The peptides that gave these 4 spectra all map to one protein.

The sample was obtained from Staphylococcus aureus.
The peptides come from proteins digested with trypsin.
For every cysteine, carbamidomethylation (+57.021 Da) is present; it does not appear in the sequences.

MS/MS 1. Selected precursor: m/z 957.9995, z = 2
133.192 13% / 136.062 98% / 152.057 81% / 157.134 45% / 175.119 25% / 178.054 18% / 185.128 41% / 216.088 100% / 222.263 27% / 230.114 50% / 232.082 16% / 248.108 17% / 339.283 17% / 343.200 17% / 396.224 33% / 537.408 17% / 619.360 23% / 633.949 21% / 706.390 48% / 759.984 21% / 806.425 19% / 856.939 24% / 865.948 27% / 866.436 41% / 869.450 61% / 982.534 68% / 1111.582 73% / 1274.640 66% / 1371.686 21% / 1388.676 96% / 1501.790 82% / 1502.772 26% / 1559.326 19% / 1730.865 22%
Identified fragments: 157.134 is a(2) | 175.119 is y(1) | 185.128 is b(2) | 230.114 is internal-TQ | 343.200 is internal-LTQ | 396.224 is b(4)-H2O | 619.360 is y(6) | 706.390 is y(7) | 806.425 is y(14)-H2O++ | 856.939 is y(15)-H2O++ | 865.948 is y(15)++ | 869.450 is y(8) | 982.534 is y(9) | 1111.582 is y(10) | 1274.640 is y(11) | 1388.676 is y(12) | 1501.790 is y(13) | 1730.865 is y(15)
Proposed peptide: ALTQLNYELYSTGGTKR, 0.99

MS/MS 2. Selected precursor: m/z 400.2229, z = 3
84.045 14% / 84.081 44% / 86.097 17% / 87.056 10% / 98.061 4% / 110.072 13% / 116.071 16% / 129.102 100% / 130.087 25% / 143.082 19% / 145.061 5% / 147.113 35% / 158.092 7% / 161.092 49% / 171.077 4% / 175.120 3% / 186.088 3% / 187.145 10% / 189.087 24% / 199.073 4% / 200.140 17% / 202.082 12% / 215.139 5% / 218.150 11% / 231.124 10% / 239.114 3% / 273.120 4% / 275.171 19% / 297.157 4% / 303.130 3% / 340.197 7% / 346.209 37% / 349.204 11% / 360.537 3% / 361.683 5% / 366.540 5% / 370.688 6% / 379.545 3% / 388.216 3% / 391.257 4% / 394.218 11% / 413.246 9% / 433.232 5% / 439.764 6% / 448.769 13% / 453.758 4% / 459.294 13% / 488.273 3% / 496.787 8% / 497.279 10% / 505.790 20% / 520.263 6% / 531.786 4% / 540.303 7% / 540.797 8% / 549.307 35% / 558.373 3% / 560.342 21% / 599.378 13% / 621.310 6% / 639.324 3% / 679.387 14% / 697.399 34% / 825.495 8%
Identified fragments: 84.081 is imm(K-NH3) | 86.097 is imm(L/I) | 87.056 is imm(N) | 110.072 is imm(H) | 129.102 is y(1)-H2O | 130.087 is y(1)-NH3 | 147.113 is y(1) | 158.092 is internal-NA-CO | 161.092 is a(2) | 171.077 is b(2)-H2O | 186.088 is internal-NA | 187.145 is internal-TI-CO | 189.087 is b(2) | 200.140 is y(2)-H2O | 202.082 is internal-SN | 215.139 is internal-TI | 218.150 is y(2) | 239.114 is internal-HT | 273.120 is internal-SNA | 275.171 is y(3) | 303.130 is b(3) | 340.197 is y(7)-H2O++ | 346.209 is y(4) | 349.204 is y(7)++ | 361.683 is b(7)-H2O++ | 366.540 is y(11)+++ | 370.688 is b(7)++ | 394.218 is parent-H2O+++ | 439.764 is y(9)-H2O++ | 448.769 is y(9)++ | 459.294 is y(5) | 496.787 is y(10)-H2O++ | 497.279 is y(10)-NH3++ | 505.790 is y(10)++ | 540.303 is y(11)-H2O++ | 540.797 is y(11)-NH3++ | 549.307 is y(11)++ | 560.342 is y(6) | 621.310 is b(6)-H2O | 639.324 is b(6) | 679.387 is y(7)-H2O | 697.399 is y(7) | 825.495 is y(8)
Proposed peptide: TSNAKHTIAGAK, 0.99

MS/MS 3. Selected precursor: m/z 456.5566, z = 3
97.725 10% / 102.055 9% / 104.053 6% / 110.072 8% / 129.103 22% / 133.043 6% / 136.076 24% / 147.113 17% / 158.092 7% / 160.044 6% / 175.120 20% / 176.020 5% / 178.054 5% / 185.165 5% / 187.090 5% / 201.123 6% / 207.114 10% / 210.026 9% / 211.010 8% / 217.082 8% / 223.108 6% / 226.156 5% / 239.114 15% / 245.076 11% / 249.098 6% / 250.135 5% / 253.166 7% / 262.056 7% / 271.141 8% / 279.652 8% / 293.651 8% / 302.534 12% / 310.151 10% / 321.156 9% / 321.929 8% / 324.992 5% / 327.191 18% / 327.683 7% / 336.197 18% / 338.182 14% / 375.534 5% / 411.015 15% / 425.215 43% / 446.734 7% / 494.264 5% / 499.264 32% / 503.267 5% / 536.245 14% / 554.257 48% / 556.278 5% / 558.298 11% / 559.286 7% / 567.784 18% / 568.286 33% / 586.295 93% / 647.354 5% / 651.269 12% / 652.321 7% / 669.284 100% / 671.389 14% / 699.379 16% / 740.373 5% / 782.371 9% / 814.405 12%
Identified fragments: 102.055 is imm(E) | 136.076 is imm(Y) | 158.092 is y(1)-NH3 | 175.120 is y(1) | 201.123 is internal-SL | 217.082 is internal-ES | 245.076 is internal-DE | 250.135 is b(4)++ | 253.166 is b(2)-NH3 | 293.651 is b(5)++ | 321.156 is y(2)-NH3 | 338.182 is y(2) | 425.215 is y(3) | 499.264 is b(4) | 536.245 is y(4)-H2O | 554.257 is y(4) | 558.298 is a(5) | 568.286 is b(5)-H2O | 586.295 is b(5) | 651.269 is y(5)-H2O | 669.284 is y(5) | 671.389 is a(6) | 699.379 is b(6) | 782.371 is y(6) | 814.405 is b(7)
Proposed peptide: LRNDSLDESYR, 0.99

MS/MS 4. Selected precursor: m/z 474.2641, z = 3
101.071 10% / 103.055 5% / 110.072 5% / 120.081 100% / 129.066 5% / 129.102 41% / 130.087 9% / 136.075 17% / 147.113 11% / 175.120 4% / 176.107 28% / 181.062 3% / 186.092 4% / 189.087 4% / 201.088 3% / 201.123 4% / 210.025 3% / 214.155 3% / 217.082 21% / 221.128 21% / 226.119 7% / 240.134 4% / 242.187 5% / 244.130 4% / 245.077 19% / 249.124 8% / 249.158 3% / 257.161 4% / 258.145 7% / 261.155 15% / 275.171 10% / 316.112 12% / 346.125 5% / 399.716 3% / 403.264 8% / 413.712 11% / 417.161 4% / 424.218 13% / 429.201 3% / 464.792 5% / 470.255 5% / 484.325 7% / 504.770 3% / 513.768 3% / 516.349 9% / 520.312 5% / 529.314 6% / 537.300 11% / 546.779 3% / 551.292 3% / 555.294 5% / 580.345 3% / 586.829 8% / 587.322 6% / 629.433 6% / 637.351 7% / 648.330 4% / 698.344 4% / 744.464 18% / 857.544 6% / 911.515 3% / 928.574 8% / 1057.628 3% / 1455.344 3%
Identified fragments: 101.071 is imm(Q) | 120.081 is imm(F) | 129.102 is y(1)-H2O | 130.087 is y(1)-NH3 | 147.113 is y(1) | 189.087 is internal-TD-CO | 201.088 is internal-EA | 217.082 is internal-TD | 221.128 is a(2) | 242.187 is internal-LK | 245.077 is internal-DE | 249.124 is b(2) | 257.161 is y(2)-H2O | 258.145 is y(2)-NH3 | 275.171 is y(2) | 316.112 is internal-DEA | 346.125 is internal-TDE | 403.264 is y(3) | 417.161 is internal-TDEA | 464.792 is y(8)++ | 516.349 is y(4) | 520.312 is y(9)-H2O++ | 529.314 is y(9)++ | 586.829 is y(10)++ | 629.433 is y(5) | 637.351 is y(11)++ | 744.464 is y(6) | 857.544 is y(7) | 928.574 is y(8) | 1057.628 is y(9)
Proposed peptide: FTDEALDILKQK, 0.90

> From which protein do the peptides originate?
Bifunctional purine biosynthesis protein PurH (purH, P67543).

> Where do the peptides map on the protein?
ALTQLNYELYSTGGTKR (20-36), LRNDSLDESYR (156-166), TSNAKHTIAGAK (210-221), FTDEALDILKQK (315-326).

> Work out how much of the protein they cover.
52 of the 492 residues, or 11%.